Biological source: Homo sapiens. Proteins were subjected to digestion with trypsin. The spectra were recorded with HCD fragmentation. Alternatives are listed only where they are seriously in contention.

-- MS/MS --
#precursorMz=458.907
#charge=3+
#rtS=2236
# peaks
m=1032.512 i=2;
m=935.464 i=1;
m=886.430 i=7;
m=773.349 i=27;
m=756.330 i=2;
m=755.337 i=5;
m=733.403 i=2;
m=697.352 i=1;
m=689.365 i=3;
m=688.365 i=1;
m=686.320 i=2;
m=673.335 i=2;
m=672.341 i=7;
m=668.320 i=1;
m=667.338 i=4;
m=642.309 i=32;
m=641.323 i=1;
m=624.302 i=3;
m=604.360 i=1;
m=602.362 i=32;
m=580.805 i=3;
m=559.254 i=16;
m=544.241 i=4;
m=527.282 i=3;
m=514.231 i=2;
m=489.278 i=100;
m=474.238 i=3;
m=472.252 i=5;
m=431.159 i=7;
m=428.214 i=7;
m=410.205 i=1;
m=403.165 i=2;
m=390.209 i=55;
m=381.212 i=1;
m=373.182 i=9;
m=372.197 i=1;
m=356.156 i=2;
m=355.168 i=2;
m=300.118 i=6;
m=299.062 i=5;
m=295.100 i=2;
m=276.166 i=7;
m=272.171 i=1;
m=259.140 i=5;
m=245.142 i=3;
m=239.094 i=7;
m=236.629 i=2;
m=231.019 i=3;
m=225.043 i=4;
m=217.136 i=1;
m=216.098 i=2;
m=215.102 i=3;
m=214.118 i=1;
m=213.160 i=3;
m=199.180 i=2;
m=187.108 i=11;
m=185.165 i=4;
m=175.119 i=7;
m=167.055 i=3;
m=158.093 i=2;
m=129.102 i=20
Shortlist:
- DVKPSN[Deamidated]MLVNTR (0.99)
Modifications: deamidation on N6 | Molecular formula: C57H99N17O20S | Calculated mass: 1373.6973 Da | Matched intensity: 78% | Backbone bonds with an ion: 10 of 11 | Taxon: Homo sapiens
Fragment ions:
y1 175.12
y2 276.17
y3 390.21
y4 489.28
y4(2+) 245.14
y5 602.36
y6 733.40
y8 935.46
y9 1032.51
y10(2+) 580.81
b2 215.10
b5 527.28
b6 642.31
b7 773.35
b8 886.43
y1-NH3 158.09
y2-NH3 259.14
y3-H2O 372.20
y3-NH3 373.18
y4-NH3 472.25
y4-NH3(2+) 236.63
b6-H2O 624.30
b7-H2O 755.34
a2 187.11
int(LV-CO) 185.17
int(LV) 213.16
int(VN) 214.12
int(NT) 216.10
int(PSN[Deamidated]) 300.12
int(KPSN[Deamidated]) 428.21
int(PSN[Deamidated]M) 431.16
int(PSN[Deamidated]ML) 544.24